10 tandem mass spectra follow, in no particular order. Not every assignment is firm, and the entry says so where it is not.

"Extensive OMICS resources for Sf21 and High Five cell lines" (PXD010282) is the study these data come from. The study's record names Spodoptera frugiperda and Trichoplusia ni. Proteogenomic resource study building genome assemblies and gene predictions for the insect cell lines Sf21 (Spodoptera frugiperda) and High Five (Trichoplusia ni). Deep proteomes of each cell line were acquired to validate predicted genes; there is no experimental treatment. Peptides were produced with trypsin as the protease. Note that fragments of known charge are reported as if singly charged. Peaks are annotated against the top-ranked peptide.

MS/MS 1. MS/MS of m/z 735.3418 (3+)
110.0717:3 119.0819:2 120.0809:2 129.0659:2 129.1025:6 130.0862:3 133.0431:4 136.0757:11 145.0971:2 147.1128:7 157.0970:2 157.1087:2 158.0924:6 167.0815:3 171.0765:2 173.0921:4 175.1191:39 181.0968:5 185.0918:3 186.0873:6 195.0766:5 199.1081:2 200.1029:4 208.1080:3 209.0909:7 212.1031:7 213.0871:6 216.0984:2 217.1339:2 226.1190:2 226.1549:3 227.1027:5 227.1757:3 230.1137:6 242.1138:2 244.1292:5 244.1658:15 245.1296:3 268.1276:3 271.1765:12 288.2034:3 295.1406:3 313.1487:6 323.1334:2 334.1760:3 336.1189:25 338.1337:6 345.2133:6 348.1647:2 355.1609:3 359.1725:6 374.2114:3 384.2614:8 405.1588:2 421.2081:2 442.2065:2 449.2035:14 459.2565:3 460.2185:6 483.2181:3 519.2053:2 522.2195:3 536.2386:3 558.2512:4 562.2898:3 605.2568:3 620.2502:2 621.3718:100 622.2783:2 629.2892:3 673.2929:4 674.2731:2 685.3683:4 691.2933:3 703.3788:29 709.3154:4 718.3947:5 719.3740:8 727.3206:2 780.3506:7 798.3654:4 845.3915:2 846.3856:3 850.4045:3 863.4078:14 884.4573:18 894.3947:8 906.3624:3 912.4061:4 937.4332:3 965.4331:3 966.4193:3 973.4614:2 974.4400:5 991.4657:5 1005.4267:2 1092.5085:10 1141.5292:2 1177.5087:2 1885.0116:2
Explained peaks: y1 = 147.1128; y2 = 244.1658; y3 = 345.2133; y4 = 459.2565; y6 = 703.3788; y7 = 863.4078; y8 = 991.4657; y9 = 1092.5085; b2 = 226.1190; b3 = 355.1609; b7 = 727.3206; b8 = 798.3654; b9 = 912.4061; y1-H2O = 129.1025; y1-NH3 = 130.0862; y2-H2O = 226.1549; y6-H2O = 685.3683; y7-H2O = 845.3915; y7-NH3 = 846.3856; y8-H2O = 973.4614; y8-NH3 = 974.4400; b2-H2O = 208.1080; b2-NH3 = 209.0909; b3-NH3 = 338.1337; b5-NH3 = 522.2195; b6-H2O = 622.2783; b7-H2O = 709.3154; b8-H2O = 780.3506; b9-H2O = 894.3947; b10-H2O = 965.4331; b10-NH3 = 966.4193; internal NTP-H2O = 295.1406; internal NTP = 313.1487; internal PFN = 359.1725; internal C[+57.0215]PF = 405.1588; internal PFNT = 460.2185; internal C[+57.0215]PFN = 519.2053; internal PSTSAN = 558.2512; F immonium = 120.0809; C(cam) immonium = 133.0431
Suggested sequence: QPEPSTSANAQTQC[+57.0215]PFNTPK selected as M+1 0.99

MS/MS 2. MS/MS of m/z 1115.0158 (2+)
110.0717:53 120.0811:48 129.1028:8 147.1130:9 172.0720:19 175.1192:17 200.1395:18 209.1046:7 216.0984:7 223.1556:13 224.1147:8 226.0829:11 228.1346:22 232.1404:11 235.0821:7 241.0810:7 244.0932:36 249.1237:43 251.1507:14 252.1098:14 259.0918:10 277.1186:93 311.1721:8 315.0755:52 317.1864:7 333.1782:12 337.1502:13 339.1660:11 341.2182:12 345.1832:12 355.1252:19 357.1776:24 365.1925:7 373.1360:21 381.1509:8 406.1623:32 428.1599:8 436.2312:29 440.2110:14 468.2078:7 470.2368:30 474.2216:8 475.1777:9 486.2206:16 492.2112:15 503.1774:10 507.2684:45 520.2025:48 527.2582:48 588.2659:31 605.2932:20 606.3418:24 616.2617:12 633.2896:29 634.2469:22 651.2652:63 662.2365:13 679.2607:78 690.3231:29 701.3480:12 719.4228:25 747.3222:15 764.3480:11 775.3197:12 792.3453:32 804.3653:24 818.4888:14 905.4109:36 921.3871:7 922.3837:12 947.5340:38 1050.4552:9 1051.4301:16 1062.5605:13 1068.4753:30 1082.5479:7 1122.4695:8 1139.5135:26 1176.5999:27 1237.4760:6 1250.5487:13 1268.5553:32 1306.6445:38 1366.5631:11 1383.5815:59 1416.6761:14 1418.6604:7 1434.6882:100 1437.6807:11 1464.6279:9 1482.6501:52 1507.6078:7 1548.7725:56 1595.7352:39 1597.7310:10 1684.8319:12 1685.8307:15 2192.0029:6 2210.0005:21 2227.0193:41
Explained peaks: y1 = 147.1130; y3 = 333.1782; y4 = 470.2368; y5 = 527.2582; y6 = 690.3231; y7 = 804.3653; y8 = 905.4109; y9 = 1068.4753; y10 = 1139.5135; y11 = 1268.5553; y12 = 1383.5815; y13 = 1482.6501; y14 = 1595.7352; b2 = 277.1186; b3 = 406.1623; b4 = 520.2025; b5 = 633.2896; y1-H2O = 129.1028; y11-H2O = 1250.5487; y12-NH3 = 1366.5631; b4-NH3 = 503.1774; b5-NH3 = 616.2617; a2 = 249.1237; a4 = 492.2112; a5 = 605.2932; internal ENI-H2O = 339.1660; internal NIL = 341.2182; internal EEN-H2O = 355.1252; internal ENI = 357.1776; internal EEN = 373.1360; internal GHAD = 381.1509; internal EENI = 486.2206; H immonium = 110.0717; F immonium = 120.0811
Suggested sequence: FEENILVDEAYTNYGHADK selected as M+1 0.99

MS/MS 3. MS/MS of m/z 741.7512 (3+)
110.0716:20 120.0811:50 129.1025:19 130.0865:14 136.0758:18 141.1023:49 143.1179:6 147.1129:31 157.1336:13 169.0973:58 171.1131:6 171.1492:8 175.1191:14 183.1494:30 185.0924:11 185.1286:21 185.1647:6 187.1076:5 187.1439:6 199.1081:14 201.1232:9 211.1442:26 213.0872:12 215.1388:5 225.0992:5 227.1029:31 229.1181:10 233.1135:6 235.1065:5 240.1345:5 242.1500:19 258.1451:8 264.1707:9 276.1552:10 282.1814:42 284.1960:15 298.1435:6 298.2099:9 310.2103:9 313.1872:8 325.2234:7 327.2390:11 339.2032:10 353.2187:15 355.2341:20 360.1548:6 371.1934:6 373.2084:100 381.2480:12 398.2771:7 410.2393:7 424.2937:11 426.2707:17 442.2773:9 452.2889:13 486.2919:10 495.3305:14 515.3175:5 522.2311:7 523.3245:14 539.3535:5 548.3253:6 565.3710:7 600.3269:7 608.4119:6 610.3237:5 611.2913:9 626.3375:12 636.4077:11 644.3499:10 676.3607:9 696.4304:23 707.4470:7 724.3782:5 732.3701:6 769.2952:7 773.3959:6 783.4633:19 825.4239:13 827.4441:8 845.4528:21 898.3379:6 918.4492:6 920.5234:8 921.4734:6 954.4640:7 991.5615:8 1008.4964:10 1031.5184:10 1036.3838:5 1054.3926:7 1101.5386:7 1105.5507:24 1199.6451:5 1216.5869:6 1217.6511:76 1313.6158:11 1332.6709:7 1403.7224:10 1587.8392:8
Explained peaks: y1 = 147.1129; y2 = 276.1552; y3 = 373.2084; y3 2+ = 187.1076; y4 = 486.2919; y6 = 696.4304; y7 = 783.4633; y8 = 920.5234; y9 = 991.5615; y11 = 1217.6511; y12 = 1332.6709; y13 = 1403.7224; y15 = 1587.8392; b2 = 169.0973; b3 = 282.1814; b4 = 353.2187; b5 = 410.2393; b6 = 523.3245; b7 = 636.4077; b8 = 707.4470; y1-H2O = 129.1025; y1-NH3 = 130.0865; y2-H2O = 258.1451; y11-H2O = 1199.6451; y11-H2O 2+ = 600.3269; b3-H2O = 264.1707; a2 = 141.1023; a4 = 325.2234; a6 = 495.3305; a7 = 608.4119; internal GL-CO = 143.1179; internal LA-CO = 157.1336; internal GL = 171.1131; internal PL-CO = 183.1494; internal SP = 185.0924; internal LA = 185.1286; internal PE-CO = 199.1081; internal PL = 211.1442; internal DP = 213.0872; internal HS = 225.0992; internal PE = 227.1029; internal LAG = 242.1500; internal GLL = 284.1960; internal PLAG = 339.2032; internal LAGL = 355.2341; internal ALAD = 371.1934; internal PLAGL = 452.2889; internal PEAHS = 522.2311; internal PLAGLL = 565.3710; H immonium = 110.0716
Suggested sequence: APLAGLLALADPEAHSPLLPEK 0.90

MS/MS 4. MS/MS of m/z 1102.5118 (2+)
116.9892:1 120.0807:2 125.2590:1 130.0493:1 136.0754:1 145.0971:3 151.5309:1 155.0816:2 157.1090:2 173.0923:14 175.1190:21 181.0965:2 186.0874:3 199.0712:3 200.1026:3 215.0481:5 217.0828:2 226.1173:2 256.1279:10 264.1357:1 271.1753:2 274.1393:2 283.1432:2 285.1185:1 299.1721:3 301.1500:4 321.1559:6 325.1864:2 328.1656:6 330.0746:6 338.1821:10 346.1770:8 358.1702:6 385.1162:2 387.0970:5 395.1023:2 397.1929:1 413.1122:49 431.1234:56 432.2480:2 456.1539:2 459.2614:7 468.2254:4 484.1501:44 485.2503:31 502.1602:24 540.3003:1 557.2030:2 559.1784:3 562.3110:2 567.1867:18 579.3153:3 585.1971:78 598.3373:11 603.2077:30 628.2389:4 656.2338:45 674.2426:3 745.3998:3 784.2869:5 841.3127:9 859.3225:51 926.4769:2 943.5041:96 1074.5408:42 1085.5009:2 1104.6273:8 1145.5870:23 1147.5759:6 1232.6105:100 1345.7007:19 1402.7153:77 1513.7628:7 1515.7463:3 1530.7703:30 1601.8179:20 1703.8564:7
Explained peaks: y1 = 175.1190; y2 = 338.1821; y3 = 485.2503; y4 = 598.3373; y5 = 745.3998; y7 = 943.5041; y8 = 1074.5408; y9 = 1145.5870; y10 = 1232.6105; y11 = 1345.7007; y12 = 1402.7153; y13 = 1530.7703; y14 = 1601.8179; b2 = 215.0481; b3 = 330.0746; b4 = 431.1234; b5 = 502.1602; b6 = 603.2077; b7 = 674.2426; b9 = 859.3225; y1-H2O = 157.1090; y2-NH3 = 321.1559; y3-NH3 = 468.2254; y7-NH3 = 926.4769; y13-NH3 = 1513.7628; b4-H2O = 413.1122; b5-H2O = 484.1501; b6-H2O = 585.1971; b7-H2O = 656.2338; b8-H2O = 784.2869; b9-H2O = 841.3127; internal TA-CO = 145.0971; internal TA-H2O = 155.0816; internal TA = 173.0923; internal QG = 186.0874; internal DT-H2O = 199.0712; internal AQ = 200.1026; internal DT = 217.0828; internal TAT-H2O = 256.1279; internal TAT = 274.1393; internal QGI = 299.1721; internal TAQ = 301.1500; internal PTF-H2O = 328.1656; internal PTF = 346.1770; internal TAQG = 358.1702; internal PTFI = 459.2614; F immonium = 120.0807; Y immonium = 136.0754
Suggested sequence: C[+39.9949]ADTATAQGISAMPTFIFYR 0.75; alternatively anything else 0.25

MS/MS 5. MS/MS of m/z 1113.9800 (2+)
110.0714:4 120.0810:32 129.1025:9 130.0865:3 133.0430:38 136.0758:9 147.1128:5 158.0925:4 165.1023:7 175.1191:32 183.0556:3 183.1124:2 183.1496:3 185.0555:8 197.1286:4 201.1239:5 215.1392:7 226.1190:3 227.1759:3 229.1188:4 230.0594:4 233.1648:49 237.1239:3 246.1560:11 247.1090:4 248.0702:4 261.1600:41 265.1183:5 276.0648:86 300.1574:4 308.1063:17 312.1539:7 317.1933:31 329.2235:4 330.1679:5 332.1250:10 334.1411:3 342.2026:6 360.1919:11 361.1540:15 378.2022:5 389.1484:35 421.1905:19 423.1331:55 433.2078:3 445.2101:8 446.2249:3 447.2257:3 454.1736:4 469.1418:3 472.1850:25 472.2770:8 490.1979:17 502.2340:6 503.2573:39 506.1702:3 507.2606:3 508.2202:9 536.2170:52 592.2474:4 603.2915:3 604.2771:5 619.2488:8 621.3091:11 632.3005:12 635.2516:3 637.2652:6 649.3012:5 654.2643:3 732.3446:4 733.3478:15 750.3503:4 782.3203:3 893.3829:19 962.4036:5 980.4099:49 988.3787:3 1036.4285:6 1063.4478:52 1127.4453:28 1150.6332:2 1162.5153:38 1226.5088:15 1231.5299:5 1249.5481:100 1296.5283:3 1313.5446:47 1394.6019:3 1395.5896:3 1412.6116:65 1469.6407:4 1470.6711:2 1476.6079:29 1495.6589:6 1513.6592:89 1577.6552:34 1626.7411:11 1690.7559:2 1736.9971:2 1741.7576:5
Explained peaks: y1 = 175.1191; y2 = 246.1560; y3 = 317.1933; y5 = 503.2573; y6 = 632.3005; y7 = 733.3478; y8 = 893.3829; y9 = 980.4099; y10 = 1127.4453; y11 = 1226.5088; y12 = 1313.5446; y13 = 1476.6079; y14 = 1577.6552; y15 = 1690.7559; b2 = 261.1600; b3 = 421.1905; b4 = 536.2170; b5 = 649.3012; b6 = 750.3503; y1-NH3 = 158.0925; y9-H2O = 962.4036; y10-CH4SO = 1063.4478; y11-CH4SO = 1162.5153; y12-CH4SO = 1249.5481; y12-NH3 = 1296.5283; y13-CH4SO = 1412.6116; y14-CH4SO = 1513.6592; y15-CH4SO = 1626.7411; b6-H2O = 732.3446; a2 = 233.1648; a4 = 508.2202; a5 = 621.3091; internal DIT-H2O = 312.1539; internal DIT = 330.1679; internal SVM[+15.9949] = 334.1411; internal ITY-H2O = 360.1919; internal ITY = 378.2022; internal C[+57.0215]DI = 389.1484; internal FC[+57.0215]D = 423.1331; internal C[+57.0215]DIT = 490.1979; F immonium = 120.0810; C(cam) immonium = 133.0430; Y immonium = 136.0758
Suggested sequence: LFC[+57.0215]DITYSVM[+15.9949]SC[+57.0215]TEGEAAR selected as M+1 0.99

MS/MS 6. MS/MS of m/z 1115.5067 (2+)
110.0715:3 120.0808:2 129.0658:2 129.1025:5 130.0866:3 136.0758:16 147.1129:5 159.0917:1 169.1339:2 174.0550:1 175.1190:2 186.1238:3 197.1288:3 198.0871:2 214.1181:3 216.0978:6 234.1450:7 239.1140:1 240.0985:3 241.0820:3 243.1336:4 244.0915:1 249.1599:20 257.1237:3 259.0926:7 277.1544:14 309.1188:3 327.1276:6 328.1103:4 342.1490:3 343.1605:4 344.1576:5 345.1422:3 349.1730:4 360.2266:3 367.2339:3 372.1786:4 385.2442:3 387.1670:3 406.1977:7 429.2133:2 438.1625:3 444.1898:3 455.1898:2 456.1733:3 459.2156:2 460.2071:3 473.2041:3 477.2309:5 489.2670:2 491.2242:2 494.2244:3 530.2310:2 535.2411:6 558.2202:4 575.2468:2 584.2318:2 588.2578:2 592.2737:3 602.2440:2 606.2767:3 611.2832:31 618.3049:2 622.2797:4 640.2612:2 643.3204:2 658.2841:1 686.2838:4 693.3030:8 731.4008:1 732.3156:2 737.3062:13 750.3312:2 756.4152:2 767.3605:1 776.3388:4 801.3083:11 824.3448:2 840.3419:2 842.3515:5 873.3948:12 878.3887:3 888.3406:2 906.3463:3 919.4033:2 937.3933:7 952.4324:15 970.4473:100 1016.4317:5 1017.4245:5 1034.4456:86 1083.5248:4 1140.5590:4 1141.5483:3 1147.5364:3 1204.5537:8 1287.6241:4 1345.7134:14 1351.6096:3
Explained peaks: y1 = 147.1129; y2 = 234.1450; y3 = 349.1730; y4 = 477.2309; y5 = 606.2767; y6 = 693.3030; y7 = 840.3419; y8 = 937.3933; y9 = 1034.4456; y10 = 1147.5364; y11 = 1204.5537; y12 = 1351.6096; b2 = 277.1544; b3 = 406.1977; b4 = 535.2411; b6 = 750.3312; b7 = 878.3887; y1-H2O = 129.1025; y1-NH3 = 130.0866; y4-H2O = 459.2156; y4-NH3 = 460.2071; y5-H2O = 588.2578; y7-CH4SO = 776.3388; y8-CH4SO = 873.3948; y9-CH4SO = 970.4473; y9-H2O = 1016.4317; y9-NH3 = 1017.4245; y11-CH4SO = 1140.5590; y12-CH4SO = 1287.6241; b6-H2O = 732.3156; a2 = 249.1599; internal ESQ-H2O = 327.1276; internal PPM[+15.9949] = 342.1490; internal SQQ = 344.1576; internal ESQ = 345.1422; internal IEE = 372.1786; internal SQQF = 491.2242; internal PPM[+15.9949]SE = 558.2202; internal PPM[+15.9949]SEQ = 686.2838; F immonium = 120.0808; Y immonium = 136.0758
Suggested sequence: YIEESQQFGLPPM[+15.9949]SEQDSK selected as M+1 0.98

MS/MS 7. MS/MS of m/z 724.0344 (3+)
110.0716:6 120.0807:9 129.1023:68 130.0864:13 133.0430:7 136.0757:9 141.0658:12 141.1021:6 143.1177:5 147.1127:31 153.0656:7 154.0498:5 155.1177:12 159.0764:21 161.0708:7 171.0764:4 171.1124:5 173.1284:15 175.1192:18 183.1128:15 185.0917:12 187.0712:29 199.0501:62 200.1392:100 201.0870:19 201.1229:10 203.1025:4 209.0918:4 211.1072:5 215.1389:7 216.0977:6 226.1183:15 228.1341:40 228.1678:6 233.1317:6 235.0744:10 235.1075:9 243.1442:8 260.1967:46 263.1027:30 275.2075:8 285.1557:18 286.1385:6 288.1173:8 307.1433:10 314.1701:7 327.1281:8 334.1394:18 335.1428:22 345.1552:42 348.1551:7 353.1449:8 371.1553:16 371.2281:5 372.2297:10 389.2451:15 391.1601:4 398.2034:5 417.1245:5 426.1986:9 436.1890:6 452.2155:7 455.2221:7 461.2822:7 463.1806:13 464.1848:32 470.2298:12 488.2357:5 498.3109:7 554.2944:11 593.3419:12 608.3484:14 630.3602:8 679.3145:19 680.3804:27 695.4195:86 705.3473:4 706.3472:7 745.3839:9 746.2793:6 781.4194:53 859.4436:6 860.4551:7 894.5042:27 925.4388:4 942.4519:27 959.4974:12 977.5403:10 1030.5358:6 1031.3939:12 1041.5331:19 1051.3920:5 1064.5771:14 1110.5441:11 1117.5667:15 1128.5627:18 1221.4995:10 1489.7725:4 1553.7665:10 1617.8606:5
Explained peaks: y1 = 147.1127; y2 = 275.2075; y3 = 389.2451; y5 = 593.3419; y6 = 680.3804; y7 = 781.4194; y8 = 894.5042; y14 = 1553.7665; b2 = 187.0712; b3 = 288.1173; b5 = 488.2357; b9 = 942.4519; b10 = 1041.5331; b11 = 1128.5627; y1-H2O = 129.1023; y1-NH3 = 130.0864; y3-NH3 = 372.2297; y9-CH4SO = 977.5403; y10-CH4SO = 1064.5771; y14-CH4SO = 1489.7725; y15-CH4SO = 1617.8606; b4-H2O = 371.1553; b5-H2O = 470.2298; b9-NH3 = 925.4388; b11-H2O = 1110.5441; a2 = 159.0764; internal PDN = 327.1281; internal PDNV = 426.1986; internal KPDN = 455.2221; F immonium = 120.0807
Suggested sequence: GETTVKPDNVSM[+15.9949]ITSGFNKK selected as M+1 0.99

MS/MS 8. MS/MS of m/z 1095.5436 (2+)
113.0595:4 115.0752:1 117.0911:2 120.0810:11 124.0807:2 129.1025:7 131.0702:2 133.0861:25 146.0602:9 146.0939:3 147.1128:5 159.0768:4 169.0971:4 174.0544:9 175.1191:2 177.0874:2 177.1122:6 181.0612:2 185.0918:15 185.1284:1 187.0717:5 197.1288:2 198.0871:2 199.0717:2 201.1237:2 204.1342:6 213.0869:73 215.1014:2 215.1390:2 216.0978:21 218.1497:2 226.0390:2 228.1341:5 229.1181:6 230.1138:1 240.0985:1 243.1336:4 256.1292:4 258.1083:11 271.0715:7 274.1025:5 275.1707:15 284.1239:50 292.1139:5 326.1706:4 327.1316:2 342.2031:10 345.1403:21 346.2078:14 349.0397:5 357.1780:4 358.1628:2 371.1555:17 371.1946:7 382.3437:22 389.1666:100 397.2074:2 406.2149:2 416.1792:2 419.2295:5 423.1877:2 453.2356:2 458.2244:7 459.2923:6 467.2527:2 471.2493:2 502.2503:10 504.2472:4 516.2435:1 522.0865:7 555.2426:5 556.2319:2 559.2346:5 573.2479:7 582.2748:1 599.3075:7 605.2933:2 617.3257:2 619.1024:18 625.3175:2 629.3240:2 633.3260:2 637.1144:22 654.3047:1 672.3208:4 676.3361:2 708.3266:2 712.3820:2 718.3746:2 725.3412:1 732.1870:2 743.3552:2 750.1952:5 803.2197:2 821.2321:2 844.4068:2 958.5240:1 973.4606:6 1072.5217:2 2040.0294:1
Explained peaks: y2 = 177.0874; y3 = 292.1139; y4 = 389.1666; y5 = 502.2503; b2 = 216.0978; b3 = 345.1403; b4 = 458.2244; b5 = 573.2479; b6 = 672.3208; b7 = 743.3552; b8 = 844.4068; y2-H2O = 159.0768; y3-H2O = 274.1025; y4-H2O = 371.1555; b2-H2O = 198.0871; b2-NH3 = 199.0717; b3-H2O = 327.1316; b5-H2O = 555.2426; b6-H2O = 654.3047; b7-H2O = 725.3412; b9-H2O = 973.4606; b10-H2O = 1072.5217; internal PDA = 284.1239; internal DLP = 326.1706; internal ILD = 342.2031; internal VQE = 357.1780; internal EID = 358.1628; internal QEI = 371.1946; internal LPDA = 397.2074; internal VATF = 419.2295; internal FVQE = 504.2472; F immonium = 120.0810
Suggested sequence: SQEIDVATFVQEILDLPDAS 0.99

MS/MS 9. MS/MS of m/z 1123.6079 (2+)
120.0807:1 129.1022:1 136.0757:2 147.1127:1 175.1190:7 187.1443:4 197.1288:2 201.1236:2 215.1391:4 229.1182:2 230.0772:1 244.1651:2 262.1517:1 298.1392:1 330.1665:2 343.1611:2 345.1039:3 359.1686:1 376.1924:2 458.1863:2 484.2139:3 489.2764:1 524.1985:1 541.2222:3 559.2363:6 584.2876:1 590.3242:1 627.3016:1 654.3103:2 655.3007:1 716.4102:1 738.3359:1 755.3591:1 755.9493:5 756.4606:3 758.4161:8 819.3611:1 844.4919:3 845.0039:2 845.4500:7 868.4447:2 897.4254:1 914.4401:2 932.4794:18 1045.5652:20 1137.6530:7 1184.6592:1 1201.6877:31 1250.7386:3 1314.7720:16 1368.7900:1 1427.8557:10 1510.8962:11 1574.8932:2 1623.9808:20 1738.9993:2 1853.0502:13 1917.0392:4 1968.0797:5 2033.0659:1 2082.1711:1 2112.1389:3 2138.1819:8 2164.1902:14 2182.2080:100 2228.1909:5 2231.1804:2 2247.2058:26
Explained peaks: y1 = 175.1190; y2 = 262.1517; y3 = 376.1924; y10 = 1201.6877; y11 = 1314.7720; b4 = 489.2764; b8 = 932.4794; b9 = 1045.5652; y3-NH3 = 359.1686; y10-NH3 = 1184.6592; y18-NH3 = 2082.1711; b16-H2O = 1853.0502; b17-NH3 = 1968.0797; internal Q[+0.9840]SL = 330.1665; internal LDN = 343.1611; F immonium = 120.0807
Suggested sequence: FLVQ[+0.9840]SLQDLDNNLKKLNSR 0.25; alternatively FLVQSLQ[+0.9840]DLDNNLKKLNSR 0.20; alternatively anything else 0.55

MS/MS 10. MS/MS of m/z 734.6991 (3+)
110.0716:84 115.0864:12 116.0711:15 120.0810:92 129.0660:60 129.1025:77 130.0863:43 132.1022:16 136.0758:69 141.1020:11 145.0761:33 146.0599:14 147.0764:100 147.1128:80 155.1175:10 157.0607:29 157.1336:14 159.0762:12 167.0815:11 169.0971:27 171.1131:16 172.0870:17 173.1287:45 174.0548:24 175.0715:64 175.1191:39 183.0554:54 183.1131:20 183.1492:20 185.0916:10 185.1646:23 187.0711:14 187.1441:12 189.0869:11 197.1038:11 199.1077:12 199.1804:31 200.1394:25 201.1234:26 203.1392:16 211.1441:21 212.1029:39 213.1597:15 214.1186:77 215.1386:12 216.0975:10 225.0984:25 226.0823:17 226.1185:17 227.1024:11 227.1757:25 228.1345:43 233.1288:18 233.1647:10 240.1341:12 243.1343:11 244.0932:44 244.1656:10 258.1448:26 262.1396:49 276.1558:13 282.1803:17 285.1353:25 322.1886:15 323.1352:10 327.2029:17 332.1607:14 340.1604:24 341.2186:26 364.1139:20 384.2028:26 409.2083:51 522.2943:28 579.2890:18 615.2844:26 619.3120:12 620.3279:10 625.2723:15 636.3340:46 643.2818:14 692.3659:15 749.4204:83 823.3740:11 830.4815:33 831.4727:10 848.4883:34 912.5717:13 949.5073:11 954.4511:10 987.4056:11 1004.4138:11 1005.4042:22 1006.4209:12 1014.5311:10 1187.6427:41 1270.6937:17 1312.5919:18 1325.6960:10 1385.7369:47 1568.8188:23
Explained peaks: y1 = 147.1128; y2 = 262.1396; y3 = 409.2083; y4 = 522.2943; y5 = 636.3340; y6 = 749.4204; y7 = 848.4883; y10 = 1187.6427; y12 = 1385.7369; b2 = 175.0715; y1-H2O = 129.1025; y1-NH3 = 130.0863; y5-NH3 = 619.3120; y7-H2O = 830.4815; b2-H2O = 157.0607; b3-H2O = 244.0932; a2 = 147.0764; internal VLN = 327.2029; internal PNQ = 340.1604; internal QVL = 341.2186; H immonium = 110.0716; F immonium = 120.0810
Suggested sequence: SSSLW[+31.9898]SHPTPNQVLNLFDK 0.85; alternatively anything else 0.15